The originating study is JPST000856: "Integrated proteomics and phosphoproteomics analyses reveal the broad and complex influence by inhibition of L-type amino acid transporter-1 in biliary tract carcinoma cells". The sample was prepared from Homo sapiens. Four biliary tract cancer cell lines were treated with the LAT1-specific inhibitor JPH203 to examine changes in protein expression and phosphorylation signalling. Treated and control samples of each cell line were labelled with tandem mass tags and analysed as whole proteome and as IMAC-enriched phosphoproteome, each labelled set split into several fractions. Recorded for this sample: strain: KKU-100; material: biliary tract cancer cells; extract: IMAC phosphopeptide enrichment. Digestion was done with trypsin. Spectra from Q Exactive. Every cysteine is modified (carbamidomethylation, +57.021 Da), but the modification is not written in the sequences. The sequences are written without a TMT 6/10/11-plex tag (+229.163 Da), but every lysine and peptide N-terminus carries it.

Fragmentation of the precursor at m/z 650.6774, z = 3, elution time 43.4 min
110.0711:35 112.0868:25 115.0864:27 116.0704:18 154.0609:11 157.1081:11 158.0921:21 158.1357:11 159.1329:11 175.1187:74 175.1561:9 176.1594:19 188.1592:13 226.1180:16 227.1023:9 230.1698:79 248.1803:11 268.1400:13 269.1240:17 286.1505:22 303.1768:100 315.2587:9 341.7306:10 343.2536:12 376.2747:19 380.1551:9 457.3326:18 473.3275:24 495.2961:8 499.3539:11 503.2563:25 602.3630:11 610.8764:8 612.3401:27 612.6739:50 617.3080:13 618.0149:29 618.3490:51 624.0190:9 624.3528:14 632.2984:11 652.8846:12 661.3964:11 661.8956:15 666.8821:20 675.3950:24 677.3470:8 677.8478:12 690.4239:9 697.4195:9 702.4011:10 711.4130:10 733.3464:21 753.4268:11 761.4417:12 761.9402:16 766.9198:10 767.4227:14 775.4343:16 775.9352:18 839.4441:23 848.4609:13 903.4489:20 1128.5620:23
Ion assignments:
m/z 175.1187: y1
m/z 303.1768: y2
m/z 503.2563: y4
m/z 632.2984: y5
m/z 733.3464: y6
m/z 903.4489: y8
m/z 1128.5620: y10
m/z 343.2536: b1
m/z 499.3539: b2
m/z 157.1081: y1-H2O
m/z 158.0921: y1-NH3
m/z 286.1505: y2-NH3
m/z 677.3470: y12-H3PO4++
m/z 610.8764: b9-H3PO4++
m/z 675.3950: b10-H3PO4++
m/z 775.4343: b12-H3PO4++
m/z 315.2587: a1
m/z 618.0149: prec-H3PO4+++
m/z 112.0868: imm(R-NH3)
m/z 230.1698: intact tag
m/z 618.3490: prec-H3PO4+++ isotope
m/z 677.8478: y12-H3PO4++ isotope
m/z 775.9352: b12-H3PO4++ isotope
Ranking:
#1 LRS[Phospho]RPQGLTEAEQR 99%
Bond coverage: 9 of 13
Source protein: Nuclear factor NF-kappa-B p100 subunit (NFKB2, Q00653)
Measured neutral mass: 1949.010 Da
Residues whose order the peaks leave open: S3-R4, P5-Q6, G7-L8, A11-E12